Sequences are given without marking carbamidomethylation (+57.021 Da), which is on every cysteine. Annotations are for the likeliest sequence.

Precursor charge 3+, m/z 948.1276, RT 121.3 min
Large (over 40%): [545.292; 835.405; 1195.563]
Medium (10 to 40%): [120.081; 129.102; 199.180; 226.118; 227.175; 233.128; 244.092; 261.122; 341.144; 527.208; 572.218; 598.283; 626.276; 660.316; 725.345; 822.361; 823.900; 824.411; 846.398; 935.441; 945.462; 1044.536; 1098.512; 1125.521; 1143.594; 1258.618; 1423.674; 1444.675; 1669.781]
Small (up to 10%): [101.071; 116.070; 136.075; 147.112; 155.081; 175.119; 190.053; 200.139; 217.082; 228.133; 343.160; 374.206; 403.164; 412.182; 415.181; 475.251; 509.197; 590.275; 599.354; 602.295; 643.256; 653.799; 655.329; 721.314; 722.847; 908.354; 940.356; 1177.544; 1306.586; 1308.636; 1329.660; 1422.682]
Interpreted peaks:
y1 +K: 147.11
y5: 475.25
y6 +D: 590.28
y7 +M: 721.31
y8 +T: 822.36
y9 +L: 935.44
y10 +Y: 1098.51
y11 +P: 1195.56
y11++: 598.28
y12 +L: 1308.64
y13 +N: 1422.68
b2 +AK: 200.14
b5 +CEL: 602.30
b12: 1306.59
b12++: 653.80
b15++ +INL: 823.90
y1-H2O: 129.10
y8-NH3++: 403.16
y11-H2O: 1177.54
b17-NH3++: 945.46
DIN internal: 343.16
LPY internal: 374.21
immonium Q: 101.07
immonium Y: 136.08
y13 isotope: 1423.67
Candidate: AKCELSSSVQTDINLPYLTMDSSGPK at M+1
Certainty: very likely
Formula: C120H197N31O44S2; Explained intensity: 36%; Backbone bonds with an ion: 13 of 25; From protein: Stress-70 protein, mitochondrial (HSPA9, P38646); Measured neutral mass: 2841.361 Da (M+1 peak); Order taken from the database: A1-K2, C3-L5, S6-D12, S22-P25

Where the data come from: Sampled organism(s): Homo sapiens. Experimental condition: method: strong cation exchange fractionation; extract: strong cation exchange peptide fraction; fraction: SCX fraction 2. Proteins were cut into peptides with trypsin. Dissociation method: HCD.